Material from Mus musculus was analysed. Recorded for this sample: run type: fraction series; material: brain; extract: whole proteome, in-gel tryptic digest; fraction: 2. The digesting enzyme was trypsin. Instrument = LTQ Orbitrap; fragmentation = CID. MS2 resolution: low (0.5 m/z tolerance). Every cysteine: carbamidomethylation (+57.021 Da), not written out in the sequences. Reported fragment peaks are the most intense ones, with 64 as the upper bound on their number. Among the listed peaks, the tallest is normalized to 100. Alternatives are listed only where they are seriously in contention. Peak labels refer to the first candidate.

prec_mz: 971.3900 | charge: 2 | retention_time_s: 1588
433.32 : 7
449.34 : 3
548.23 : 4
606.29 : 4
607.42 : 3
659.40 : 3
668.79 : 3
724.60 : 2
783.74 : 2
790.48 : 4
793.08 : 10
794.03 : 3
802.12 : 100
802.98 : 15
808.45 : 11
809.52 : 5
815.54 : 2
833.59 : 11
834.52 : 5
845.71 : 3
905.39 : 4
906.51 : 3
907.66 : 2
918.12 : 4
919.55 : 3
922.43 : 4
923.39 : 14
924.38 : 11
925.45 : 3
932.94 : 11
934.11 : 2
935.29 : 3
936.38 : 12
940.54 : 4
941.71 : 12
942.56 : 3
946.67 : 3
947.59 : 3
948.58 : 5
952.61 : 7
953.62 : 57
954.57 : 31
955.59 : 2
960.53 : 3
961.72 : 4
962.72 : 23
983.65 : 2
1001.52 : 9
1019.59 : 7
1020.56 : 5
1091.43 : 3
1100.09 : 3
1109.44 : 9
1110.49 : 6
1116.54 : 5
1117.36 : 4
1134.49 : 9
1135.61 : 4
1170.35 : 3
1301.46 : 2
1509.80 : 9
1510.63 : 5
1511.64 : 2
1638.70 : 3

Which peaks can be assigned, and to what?
m/z 433.32: y3
m/z 449.34: a4
m/z 548.23: y4
m/z 606.29: b5
m/z 659.40: y5-H2O
m/z 790.48: b7-H2O
m/z 793.08: y13-H2O^2+
m/z 802.12: y13^2+
m/z 808.45: b7
m/z 809.52: b7 isotope
m/z 815.54: y6-H2O
m/z 833.59: y6
m/z 834.52: y6 isotope
m/z 905.39: b8-H2O
m/z 923.39: b8
m/z 948.58: y7
m/z 962.72: p-H2O^2+
m/z 1001.52: y8-H2O
m/z 1019.59: y8
m/z 1020.56: y8 isotope
m/z 1091.43: b10-H2O
m/z 1109.44: b10
m/z 1110.49: b10 isotope
m/z 1116.54: y9-H2O
m/z 1117.36: y9-H2O isotope
m/z 1134.49: y9
m/z 1135.61: y9 isotope
m/z 1509.80: b13
m/z 1510.63: b13 isotope
m/z 1638.70: b14

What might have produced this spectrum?
1) (-17.03)-QLDHESDDADREDEER | 99%

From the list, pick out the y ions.
y3, y4, y6, y7, y8, y9 and y13.

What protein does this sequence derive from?
DmX-like protein 2 (Dmxl2, Q8BPN8), residues 418 to 433.

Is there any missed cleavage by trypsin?
Number missed: 1, directly after R11.

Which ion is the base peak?
For m/z 802.12, the assignment is y13^2+: the last 13 residues (HESDDADREDEER), charge 2+.